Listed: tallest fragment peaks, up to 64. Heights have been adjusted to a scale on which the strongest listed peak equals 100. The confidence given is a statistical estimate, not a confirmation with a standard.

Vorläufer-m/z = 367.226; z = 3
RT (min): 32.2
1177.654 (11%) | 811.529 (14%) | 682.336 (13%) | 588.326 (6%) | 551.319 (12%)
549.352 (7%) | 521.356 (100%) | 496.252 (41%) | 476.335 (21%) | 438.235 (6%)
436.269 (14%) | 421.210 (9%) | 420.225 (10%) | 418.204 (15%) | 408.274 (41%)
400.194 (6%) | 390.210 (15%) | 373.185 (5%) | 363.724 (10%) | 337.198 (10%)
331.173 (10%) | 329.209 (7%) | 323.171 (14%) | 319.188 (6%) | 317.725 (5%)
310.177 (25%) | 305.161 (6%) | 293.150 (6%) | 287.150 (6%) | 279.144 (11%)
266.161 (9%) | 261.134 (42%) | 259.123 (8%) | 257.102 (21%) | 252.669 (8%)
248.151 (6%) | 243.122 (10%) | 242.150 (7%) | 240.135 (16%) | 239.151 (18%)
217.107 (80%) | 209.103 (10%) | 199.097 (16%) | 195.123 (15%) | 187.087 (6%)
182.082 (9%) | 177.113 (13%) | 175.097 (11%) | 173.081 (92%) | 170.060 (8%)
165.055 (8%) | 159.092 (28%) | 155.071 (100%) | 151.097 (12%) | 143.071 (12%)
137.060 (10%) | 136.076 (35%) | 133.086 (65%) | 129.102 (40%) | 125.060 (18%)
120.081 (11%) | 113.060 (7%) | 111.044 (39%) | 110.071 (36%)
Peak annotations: 182.082: y1 +Y | 310.177: y2 +K | 438.235: y3 +Q | 551.319: y4 +L | 266.161: b2 +HK | 337.198: b3 +A | 436.269: b4 +V | 549.352: b5 +I | 293.150: y2-NH3 | 420.225: y3-H2O | 421.210: y3-NH3 | 248.151: b2-H2O | 319.188: b3-H2O | 408.274: a4 | 521.356: a5 | 110.071: immonium H | 136.076: immonium Y
Best hit: HKAVILQKY
Confidence in the match: strong
Monoisotopic mass: 1098.6550 Da
Intensity explained: 26%
Bond coverage: 7 of 8
Protein match: Unconventional myosin-Vc (MYO5C, Q9NQX4)
Stretches of unproven order: H1-K2

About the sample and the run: Derived from Homo sapiens. The experiment did not involve protease digestion of the sample. For these measurements the instrument was Orbitrap Ascend.